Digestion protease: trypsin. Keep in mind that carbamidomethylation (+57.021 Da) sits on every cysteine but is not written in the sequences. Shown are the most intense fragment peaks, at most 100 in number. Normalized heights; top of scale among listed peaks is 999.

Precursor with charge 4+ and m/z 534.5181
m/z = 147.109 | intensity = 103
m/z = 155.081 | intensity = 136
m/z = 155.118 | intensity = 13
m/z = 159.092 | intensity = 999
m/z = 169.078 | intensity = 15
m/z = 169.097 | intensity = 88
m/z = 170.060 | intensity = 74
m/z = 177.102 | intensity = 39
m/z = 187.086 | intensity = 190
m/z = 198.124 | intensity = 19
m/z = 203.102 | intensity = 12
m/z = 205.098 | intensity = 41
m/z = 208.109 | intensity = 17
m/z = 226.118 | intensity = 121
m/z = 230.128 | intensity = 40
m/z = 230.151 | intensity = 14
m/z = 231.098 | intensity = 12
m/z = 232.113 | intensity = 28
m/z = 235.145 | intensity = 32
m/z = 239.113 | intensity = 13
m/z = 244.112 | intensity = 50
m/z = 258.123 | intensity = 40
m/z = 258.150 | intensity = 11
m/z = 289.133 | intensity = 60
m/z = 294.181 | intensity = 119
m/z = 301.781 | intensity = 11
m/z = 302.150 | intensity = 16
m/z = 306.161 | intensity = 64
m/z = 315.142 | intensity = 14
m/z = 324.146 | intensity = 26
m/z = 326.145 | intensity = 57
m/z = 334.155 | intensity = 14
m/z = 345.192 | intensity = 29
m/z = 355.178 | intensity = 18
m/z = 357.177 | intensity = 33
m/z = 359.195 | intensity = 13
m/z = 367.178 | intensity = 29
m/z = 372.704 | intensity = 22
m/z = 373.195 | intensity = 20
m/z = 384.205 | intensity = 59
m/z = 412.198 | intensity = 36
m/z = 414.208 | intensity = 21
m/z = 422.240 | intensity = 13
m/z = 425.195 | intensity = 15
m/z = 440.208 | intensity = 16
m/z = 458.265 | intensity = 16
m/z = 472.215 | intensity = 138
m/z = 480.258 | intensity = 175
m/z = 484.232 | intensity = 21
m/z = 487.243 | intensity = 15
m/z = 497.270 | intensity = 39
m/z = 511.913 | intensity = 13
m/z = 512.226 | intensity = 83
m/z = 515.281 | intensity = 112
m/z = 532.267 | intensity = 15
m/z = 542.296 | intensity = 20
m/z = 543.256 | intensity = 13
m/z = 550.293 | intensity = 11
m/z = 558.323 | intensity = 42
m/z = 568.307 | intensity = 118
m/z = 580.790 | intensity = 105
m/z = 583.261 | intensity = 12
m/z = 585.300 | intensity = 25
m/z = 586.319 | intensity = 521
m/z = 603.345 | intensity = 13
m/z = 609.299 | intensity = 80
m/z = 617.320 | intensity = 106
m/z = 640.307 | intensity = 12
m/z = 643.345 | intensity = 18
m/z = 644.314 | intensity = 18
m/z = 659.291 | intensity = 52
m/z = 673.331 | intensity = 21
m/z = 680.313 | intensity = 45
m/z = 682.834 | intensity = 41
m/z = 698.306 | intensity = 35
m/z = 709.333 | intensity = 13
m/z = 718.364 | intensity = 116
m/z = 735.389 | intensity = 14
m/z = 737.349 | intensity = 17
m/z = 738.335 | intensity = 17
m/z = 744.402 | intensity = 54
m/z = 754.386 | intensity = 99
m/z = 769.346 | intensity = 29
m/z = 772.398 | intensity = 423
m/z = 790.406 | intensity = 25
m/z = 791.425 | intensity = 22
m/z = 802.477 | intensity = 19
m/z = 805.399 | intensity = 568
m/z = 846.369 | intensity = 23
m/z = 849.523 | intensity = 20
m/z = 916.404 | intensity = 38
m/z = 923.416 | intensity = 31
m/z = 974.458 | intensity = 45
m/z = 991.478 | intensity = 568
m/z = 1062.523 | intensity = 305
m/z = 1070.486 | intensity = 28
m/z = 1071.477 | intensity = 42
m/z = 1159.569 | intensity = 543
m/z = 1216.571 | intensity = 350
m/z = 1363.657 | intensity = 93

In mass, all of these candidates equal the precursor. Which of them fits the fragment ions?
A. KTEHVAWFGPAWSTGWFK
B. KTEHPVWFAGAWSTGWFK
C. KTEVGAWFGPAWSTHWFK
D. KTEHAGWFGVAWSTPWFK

C

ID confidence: 0.99
Fragment assignments: 155.081 -> internal GP, 159.092 -> imm W, 169.097 -> internal PA, 177.102 -> internal FG-28, 203.102 -> internal TE-28, 205.098 -> internal FG, 226.118 -> internal GPA, 230.128 -> internal AW-28, 230.151 -> b2, 231.098 -> internal TE, 239.113 -> internal TH, 258.123 -> internal AW, 258.150 -> b5^2+, 294.181 -> y2, 302.150 -> internal FGP, 306.161 -> internal WF-28, 315.142 -> internal GAW, 324.146 -> internal HW, 326.145 -> internal STH, 334.155 -> internal WF, 355.178 -> internal PAW, 357.177 -> internal EVGA, 359.195 -> b3, 412.198 -> internal GPAW, 425.195 -> internal THW, 458.265 -> b4, 480.258 -> y3, 487.243 -> y7-18^2+, 497.270 -> b5-18, 512.226 -> internal WSTH, 515.281 -> b5, 543.256 -> internal PAWST, 558.323 -> a6, 568.307 -> b6-18, 586.319 -> b6, 617.320 -> y4, 673.331 -> y11-18^2+, 680.313 -> internal PAWSTH, 718.364 -> y5, 744.402 -> a7, 754.386 -> b7-18, 772.398 -> b7, 805.399 -> y6, 974.458 -> y7-17, 991.478 -> y7, 1062.523 -> y8, 1159.569 -> y9, 1216.571 -> y10, 1363.657 -> y11
Probably co-isolated: READIESDLKDLAEQFQK/4 at m/z 534.52, with 422.240 -> y3, 472.215 -> b4, 585.300 -> b5, 916.404 -> b8